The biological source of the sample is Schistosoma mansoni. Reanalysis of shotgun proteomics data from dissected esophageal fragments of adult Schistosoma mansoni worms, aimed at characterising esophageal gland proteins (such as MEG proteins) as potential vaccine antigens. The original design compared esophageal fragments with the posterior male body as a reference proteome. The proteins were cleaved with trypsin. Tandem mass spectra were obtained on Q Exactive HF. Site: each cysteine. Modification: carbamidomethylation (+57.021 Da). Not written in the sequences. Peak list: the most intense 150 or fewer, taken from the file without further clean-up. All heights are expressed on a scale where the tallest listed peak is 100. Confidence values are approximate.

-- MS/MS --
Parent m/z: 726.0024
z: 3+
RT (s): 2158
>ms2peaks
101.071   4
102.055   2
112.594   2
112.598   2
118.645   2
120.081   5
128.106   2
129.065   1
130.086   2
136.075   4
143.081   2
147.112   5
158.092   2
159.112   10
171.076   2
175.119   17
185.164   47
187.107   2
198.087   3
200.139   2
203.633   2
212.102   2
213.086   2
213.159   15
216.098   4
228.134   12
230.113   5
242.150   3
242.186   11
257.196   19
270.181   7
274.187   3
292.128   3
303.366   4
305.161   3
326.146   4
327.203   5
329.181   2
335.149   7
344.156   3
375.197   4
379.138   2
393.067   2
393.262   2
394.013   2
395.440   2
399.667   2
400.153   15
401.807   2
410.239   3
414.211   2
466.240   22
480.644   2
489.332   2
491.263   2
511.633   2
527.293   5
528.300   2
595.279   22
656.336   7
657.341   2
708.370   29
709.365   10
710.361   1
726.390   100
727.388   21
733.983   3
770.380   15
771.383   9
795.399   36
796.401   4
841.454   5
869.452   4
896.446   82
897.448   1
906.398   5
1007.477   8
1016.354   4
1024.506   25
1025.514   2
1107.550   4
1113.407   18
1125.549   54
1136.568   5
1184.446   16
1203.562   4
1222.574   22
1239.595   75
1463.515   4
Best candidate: RQELENVTDNAEENCNLK
Match confidence: fairly confident, 90%
Mods: only the fixed ones | Molecular formula: C86H142N28O36S | Monoisotopic mass: 2174.9862 Da | Share of listed intensity explained: 9% | Bonds covered: 7 of 17 | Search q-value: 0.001 | Taxon: Schistosoma mansoni | Residues whose order the peaks leave open: R1-E3, T8-A11, E12-L17
Marked peaks: 147.11 y(1), 906.40 y(7), 414.21 b(3), 527.29 b(4), 656.34 b(5), 770.38 b(6), 869.45 b(7), 130.09 y(1)-NH3, 242.19 y(2)-H2O, 841.45 a(7), 101.07 imm. Q, 102.06 imm. E, 528.30 b(4)+i, 657.34 b(5)+i, 771.38 b(6)+i
Probable second peptide in the scan: VINTQTSIEYQR (2+), giving 175.12 y(1), 213.16 b(2), 327.20 b(3), 466.24 y(3), 595.28 y(4), 708.37 y(5), 795.40 y(6), 896.45 y(7), 1024.51 y(8), 1125.55 y(9), 1239.60 y(10)